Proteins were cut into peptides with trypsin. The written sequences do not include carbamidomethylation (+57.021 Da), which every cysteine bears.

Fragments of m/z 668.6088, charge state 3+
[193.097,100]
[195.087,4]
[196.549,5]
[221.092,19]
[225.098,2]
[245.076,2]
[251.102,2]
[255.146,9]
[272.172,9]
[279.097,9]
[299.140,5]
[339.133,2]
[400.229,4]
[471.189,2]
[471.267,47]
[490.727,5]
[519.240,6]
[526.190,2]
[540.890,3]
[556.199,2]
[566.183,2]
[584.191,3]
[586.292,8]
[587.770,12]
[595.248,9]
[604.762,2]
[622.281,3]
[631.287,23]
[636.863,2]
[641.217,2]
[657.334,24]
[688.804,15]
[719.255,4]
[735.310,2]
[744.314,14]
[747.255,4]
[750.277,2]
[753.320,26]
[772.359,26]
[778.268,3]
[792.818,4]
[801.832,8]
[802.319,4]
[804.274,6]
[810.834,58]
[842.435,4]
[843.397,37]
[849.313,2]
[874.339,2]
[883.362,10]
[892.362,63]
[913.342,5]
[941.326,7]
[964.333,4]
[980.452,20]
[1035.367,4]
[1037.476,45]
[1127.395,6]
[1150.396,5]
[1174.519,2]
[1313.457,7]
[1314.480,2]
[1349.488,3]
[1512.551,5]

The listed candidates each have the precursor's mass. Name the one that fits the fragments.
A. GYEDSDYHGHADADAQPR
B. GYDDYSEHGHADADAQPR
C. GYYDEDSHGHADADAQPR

Select C (GYYDEDSHGHADADAQPR). b and y ions with a match: 15 for A, 15 for B and 19 for C.

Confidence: 99%
Ions assigned:
193.097 → a2
892.362 → y16(2+)
810.834 → y15(2+)
471.267 → y4
1037.476 → y10
843.397 → y8
753.320 → y14(2+)
772.359 → y7
657.334 → y6
631.287 → y12(2+)
980.452 → y9
221.092 → b2
688.804 → y13(2+)
744.314 → y14-H2O(2+)
587.770 → y11(2+)
883.362 → y16-H2O(2+)
255.146 → y2-NH3
279.097 → int. YD
272.172 → y2
595.248 → y16(3+)
586.292 → y5
801.832 → y15-H2O(2+)
519.240 → y10(2+)
490.727 → y9(2+)
195.087 → int. HG
400.229 → y3
802.319 → y15-NH3(2+)
540.890 → y15(3+)
622.281 → y12-H2O(2+)
1174.519 → y11
251.102 → int. YD-CO
245.076 → int. DE
225.098 → int. SH